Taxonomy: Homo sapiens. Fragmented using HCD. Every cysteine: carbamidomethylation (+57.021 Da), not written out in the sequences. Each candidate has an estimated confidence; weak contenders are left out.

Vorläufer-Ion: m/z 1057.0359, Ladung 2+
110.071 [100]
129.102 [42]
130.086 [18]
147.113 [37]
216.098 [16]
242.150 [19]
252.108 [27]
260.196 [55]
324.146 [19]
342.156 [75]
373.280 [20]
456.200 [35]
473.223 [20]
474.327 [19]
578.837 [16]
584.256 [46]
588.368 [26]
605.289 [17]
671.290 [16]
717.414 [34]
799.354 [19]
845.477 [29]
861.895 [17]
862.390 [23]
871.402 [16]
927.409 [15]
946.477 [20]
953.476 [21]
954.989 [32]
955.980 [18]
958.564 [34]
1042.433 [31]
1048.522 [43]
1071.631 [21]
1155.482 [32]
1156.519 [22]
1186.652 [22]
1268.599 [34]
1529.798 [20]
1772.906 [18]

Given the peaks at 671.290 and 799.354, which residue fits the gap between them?
A gap of 128.064 fits glutamine (Q), residue mass 128.059.

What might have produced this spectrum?
FGHNQSQQDILQENTILK, probability 99%

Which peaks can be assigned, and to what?
110.071 immonium H, 129.102 y1-H2O, 130.086 y1-NH3, 147.113 y1, 216.098 int QS, 242.150 int LQ, 252.108 int HN, 260.196 y2, 324.146 b3-H2O, 342.156 b3, 373.280 y3, 456.200 b4, 474.327 y4, 584.256 b5, 588.368 y5, 671.290 b6, 717.414 y6, 799.354 b7, 845.477 y7, 861.895 b15-H2O^2+, 862.390 b15-NH3^2+, 927.409 b8, 946.477 y16-NH3^2+, 954.989 y16^2+, 958.564 y8, 1042.433 b9, 1048.522 precursor-NH3^2+, 1071.631 y9, 1186.652 y10, 1268.599 b11, 1529.798 y13

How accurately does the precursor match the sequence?
The deviation from the calculated m/z of 1057.0373 is -1.3 ppm.